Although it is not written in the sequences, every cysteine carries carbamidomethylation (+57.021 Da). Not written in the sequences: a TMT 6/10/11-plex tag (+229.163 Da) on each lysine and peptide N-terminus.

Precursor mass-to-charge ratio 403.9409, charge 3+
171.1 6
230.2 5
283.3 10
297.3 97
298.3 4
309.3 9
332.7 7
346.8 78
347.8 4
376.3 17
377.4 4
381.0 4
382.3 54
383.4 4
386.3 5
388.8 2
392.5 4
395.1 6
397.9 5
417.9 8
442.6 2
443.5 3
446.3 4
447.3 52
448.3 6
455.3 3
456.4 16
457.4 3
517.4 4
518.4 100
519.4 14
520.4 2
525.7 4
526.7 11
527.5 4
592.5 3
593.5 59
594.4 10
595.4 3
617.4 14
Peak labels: y1 (376.3) | y2 (447.3) | y3 (518.4) | y4 (617.4) | y4^2 (309.3) | b2 (456.4) | b3 (593.5) | b3^2 (297.3) | b4^2 (346.8) | b5^2 (382.3) | b6^2 (417.9) | y1 13C (377.4) | y2 13C (448.3) | b2 13C (457.4) | y3 13C (519.4) | b3 13C (594.4)
Best match: LLHVAAK (confidence 0.99)
Modifications: only the fixed ones | Elemental formula: C51[13C]8H102N12[15N]2O12 | Calculated mass: 1208.8011 Da | Mass error: -0.2 ppm | Share of listed intensity explained: 83% | Bond coverage: 5 of 6 | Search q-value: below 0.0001 | Protein's organism: Homo sapiens | Neutral mass: 1208.801 Da

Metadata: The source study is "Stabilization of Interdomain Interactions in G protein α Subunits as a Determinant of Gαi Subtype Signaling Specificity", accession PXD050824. This one is from Homo sapiens. Protease: trypsin. The spectra come from Orbitrap Fusion, and fragmentation was by CID. Fragment masses are of low resolution, good to about 0.5 m/z.